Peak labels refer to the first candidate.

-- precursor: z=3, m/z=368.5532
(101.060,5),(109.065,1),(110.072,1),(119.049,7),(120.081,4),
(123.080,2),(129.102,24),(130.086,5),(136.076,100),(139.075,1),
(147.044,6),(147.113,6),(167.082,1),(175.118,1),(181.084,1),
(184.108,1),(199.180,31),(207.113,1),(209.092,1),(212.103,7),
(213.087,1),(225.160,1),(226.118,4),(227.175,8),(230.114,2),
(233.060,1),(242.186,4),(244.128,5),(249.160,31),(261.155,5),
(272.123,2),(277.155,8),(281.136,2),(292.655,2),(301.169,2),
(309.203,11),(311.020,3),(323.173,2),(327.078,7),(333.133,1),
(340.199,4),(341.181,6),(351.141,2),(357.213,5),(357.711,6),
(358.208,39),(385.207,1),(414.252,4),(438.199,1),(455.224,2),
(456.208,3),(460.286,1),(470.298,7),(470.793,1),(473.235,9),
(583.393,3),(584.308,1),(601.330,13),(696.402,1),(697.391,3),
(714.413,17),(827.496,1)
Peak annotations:
147.113 → y1 +K
261.155 → y2 +N
358.208 → y3 +P
473.235 → y4 +D
601.330 → y5 +K
301.169 → y5++
714.413 → y6 +L
357.711 → y6++
827.496 → y7 +I
414.252 → y7++
470.793 → y8++ +L
277.155 → b2 +YL
129.102 → y1-H2O
130.086 → y1-NH3
244.128 → y2-NH3
340.199 → y3-H2O
341.181 → y3-NH3
455.224 → y4-H2O
456.208 → y4-NH3
584.308 → y5-NH3
292.655 → y5-NH3++
696.402 → y6-H2O
697.391 → y6-NH3
249.160 → a2
184.108 → internal-PN-CO
199.180 → internal-LI-CO
212.103 → internal-PN
213.087 → internal-DP
227.175 → internal-LI
242.186 → internal-LK
357.213 → internal-LKD
470.298 → internal-ILKD
136.076 → imm(Y)
Shortlist:
- YLILKDPNK [99%]
Theoretical neutral mass: 1102.6386 Da
Bond coverage: 8 of 8
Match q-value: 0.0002
Protein match: Eukaryotic translation initiation factor 3 subunit D (Eif3d, O70194)
Residues: 506-514
Protein's organism: Mus musculus
Neutral mass: 1102.638 Da

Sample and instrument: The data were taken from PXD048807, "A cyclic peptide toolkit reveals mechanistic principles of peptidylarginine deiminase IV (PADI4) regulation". Sample: Mus musculus. Experimental condition: strain: E14 mouse embryonic stem cells; material: cell lysate; genotype: stable expression of human PADI4; extract: cyclic peptide pull-down. Digestion was done with trypsin. Tandem mass spectra were obtained on Q Exactive by means of HCD fragmentation.